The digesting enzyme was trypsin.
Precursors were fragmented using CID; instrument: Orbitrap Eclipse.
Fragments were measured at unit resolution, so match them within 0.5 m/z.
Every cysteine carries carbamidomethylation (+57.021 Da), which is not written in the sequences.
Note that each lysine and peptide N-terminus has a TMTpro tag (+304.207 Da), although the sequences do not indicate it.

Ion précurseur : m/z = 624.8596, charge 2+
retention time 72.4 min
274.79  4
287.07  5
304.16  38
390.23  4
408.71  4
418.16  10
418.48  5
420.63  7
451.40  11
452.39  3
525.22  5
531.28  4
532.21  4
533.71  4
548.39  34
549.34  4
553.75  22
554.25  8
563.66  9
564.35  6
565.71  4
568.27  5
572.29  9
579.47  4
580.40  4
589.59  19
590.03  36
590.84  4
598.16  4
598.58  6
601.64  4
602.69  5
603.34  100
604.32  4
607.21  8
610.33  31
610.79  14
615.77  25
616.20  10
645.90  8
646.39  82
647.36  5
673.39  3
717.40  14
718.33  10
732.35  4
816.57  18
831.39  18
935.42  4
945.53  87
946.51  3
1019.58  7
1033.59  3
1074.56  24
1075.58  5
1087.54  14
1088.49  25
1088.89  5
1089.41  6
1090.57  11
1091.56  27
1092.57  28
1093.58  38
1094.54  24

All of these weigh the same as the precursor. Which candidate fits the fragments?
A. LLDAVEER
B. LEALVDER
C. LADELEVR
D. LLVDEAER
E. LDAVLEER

Answer: A

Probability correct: 99%
Ions assigned: y2 +ER (304.16), y4 +VE (532.21), y5 +A (603.34), y6 +D (718.33), y7 +L (831.39), b1 +L (418.16), b2 +L (531.28), b3 +D (646.39), b4 +A (717.40), b5 +V (816.57), b6 +E (945.53), b7 +E (1074.56), y2-NH3 (287.07), a1 (390.23), p-H2O²⁺ (615.77), y5 iso1 (604.32), b3 iso1 (647.36), b6 iso1 (946.51), b7 iso1 (1075.58)